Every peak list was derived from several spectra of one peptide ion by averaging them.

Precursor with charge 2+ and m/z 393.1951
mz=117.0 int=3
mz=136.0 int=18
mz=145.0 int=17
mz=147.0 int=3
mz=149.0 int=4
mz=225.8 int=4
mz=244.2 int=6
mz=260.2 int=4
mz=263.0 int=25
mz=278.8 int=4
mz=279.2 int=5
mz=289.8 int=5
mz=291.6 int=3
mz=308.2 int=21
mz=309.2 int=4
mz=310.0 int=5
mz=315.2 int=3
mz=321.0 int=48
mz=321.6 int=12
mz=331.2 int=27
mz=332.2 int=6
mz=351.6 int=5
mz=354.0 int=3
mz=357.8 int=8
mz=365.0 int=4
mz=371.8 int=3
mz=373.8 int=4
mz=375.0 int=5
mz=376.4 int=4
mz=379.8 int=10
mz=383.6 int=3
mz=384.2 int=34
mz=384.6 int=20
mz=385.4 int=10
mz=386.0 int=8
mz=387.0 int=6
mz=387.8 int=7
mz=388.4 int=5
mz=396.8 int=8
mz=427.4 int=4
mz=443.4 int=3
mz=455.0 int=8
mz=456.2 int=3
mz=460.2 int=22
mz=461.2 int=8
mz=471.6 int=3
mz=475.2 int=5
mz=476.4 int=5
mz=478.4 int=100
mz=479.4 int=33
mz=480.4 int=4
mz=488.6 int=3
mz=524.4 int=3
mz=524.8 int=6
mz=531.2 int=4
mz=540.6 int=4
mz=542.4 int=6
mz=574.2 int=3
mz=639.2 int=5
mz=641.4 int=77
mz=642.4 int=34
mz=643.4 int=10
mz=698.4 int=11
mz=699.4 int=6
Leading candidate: SGYFSPK (confidence 0.99)
Formula: C37H52N8O11; Monoisotopic mass: 784.3756 Da
Peak annotations:
ion	m/z
y(4)	478.4
y(5)	641.4
y(5)^2	321.0
parent-H2O^2	384.2
y(5) isotope	642.4
y(4) isotope	479.4
y(3)	331.2
y(4)-H2O	460.2
b(3)	308.2
imm Y	136.0
b(2)	145.0
y(6)	698.4
b(5)	542.4
y(6) isotope	699.4
y(2)	244.2
b(6)	639.2

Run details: Organism: Danio rerio. The data were collected using CID fragmentation. MS2 resolution: low (0.5 m/z tolerance).